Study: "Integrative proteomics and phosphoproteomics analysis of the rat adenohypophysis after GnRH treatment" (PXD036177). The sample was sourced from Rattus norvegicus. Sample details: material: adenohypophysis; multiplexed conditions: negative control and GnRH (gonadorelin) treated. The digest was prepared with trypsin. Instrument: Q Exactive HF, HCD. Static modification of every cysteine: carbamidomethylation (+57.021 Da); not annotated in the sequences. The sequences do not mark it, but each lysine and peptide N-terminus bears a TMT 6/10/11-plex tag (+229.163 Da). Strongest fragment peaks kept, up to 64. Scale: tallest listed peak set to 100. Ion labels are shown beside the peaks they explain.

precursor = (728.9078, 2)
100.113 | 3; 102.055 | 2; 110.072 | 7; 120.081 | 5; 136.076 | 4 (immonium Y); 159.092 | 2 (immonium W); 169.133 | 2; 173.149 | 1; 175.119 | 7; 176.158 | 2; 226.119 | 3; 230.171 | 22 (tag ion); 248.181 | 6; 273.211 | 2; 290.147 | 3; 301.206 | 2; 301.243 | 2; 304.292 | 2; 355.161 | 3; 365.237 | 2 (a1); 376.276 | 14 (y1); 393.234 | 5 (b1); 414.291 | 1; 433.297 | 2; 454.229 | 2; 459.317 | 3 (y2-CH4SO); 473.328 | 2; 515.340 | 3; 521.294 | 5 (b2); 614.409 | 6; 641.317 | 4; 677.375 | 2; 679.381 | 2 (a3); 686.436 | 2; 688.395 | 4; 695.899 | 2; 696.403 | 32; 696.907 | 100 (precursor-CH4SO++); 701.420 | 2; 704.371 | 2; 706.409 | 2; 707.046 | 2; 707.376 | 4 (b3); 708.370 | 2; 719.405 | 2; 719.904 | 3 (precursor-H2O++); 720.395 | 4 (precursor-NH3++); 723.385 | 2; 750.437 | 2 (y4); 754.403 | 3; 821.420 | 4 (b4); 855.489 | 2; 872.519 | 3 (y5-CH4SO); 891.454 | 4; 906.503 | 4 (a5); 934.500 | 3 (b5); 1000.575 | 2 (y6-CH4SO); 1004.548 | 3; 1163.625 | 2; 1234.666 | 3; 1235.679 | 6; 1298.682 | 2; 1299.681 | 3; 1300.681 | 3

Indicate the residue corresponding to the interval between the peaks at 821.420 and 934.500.
The step is 113.080; leucine or isoleucine (L/I) has residue mass 113.084 and matches it.

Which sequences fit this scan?
YQWNIM(ox)K [99%]

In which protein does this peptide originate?
Leucine--tRNA ligase, cytoplasmic (Lars1, Q5PPJ6), residues 158 to 164 (other genes whose proteins hold it: 1).

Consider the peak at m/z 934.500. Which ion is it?
The ion observed at m/z 934.500 is b5. It represents the first 5 residues (YQWNI), charge 1+.

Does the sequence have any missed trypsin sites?
Zero.

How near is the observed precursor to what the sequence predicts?
The deviation from the calculated m/z of 728.9048 is +4.1 ppm.